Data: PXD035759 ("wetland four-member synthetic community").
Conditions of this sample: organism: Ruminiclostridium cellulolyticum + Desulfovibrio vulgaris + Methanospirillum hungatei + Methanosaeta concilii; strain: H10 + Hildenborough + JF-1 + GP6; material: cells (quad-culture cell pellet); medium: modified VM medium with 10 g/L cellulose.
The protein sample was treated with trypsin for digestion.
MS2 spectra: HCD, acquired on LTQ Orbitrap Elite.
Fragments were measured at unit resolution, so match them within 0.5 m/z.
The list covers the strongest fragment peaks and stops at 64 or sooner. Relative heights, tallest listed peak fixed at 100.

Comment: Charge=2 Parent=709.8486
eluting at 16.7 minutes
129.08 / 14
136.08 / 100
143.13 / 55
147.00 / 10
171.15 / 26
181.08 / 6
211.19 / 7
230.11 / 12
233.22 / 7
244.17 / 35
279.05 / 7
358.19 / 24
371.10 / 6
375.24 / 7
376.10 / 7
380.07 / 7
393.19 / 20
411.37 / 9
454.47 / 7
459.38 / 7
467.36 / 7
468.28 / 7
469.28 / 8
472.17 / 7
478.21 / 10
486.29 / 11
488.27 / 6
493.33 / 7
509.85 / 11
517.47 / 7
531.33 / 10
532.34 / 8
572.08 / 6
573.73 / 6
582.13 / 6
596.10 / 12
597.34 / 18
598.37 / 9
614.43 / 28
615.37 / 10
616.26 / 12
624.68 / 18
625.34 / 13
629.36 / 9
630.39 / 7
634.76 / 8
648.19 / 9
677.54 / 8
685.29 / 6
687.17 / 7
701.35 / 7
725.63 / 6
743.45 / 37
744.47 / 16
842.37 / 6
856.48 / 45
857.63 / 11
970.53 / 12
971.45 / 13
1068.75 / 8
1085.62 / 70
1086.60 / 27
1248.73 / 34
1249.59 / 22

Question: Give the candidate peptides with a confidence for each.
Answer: AVYDNLEQQNPK (99%)

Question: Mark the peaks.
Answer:
| m/z | ion |
|---|---|
| 136.08 | imm. Y |
| 1085.62 | y9 |
| 143.13 | a2 |
| 856.48 | y7 |
| 743.45 | y6 |
| 244.17 | y2 |
| 1248.73 | y10 |
| 614.43 | y5 |
| 1086.60 | y9 isotope |
| 171.15 | b2 |
| 358.19 | y3 |
| 1249.59 | y10 isotope |
| 597.34 | y5-NH3 |
| 744.47 | y6 isotope |
| 129.08 | y1-H2O |
| 970.53 | y8 |
| 486.29 | y4 |
| 857.63 | y7 isotope |
| 147.00 | y1 |
| 615.37 | y5 isotope |
| 598.37 | y5-NH3 isotope |
| 469.28 | y4-NH3 |
| 468.28 | y4-H2O |

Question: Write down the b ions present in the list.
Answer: b2.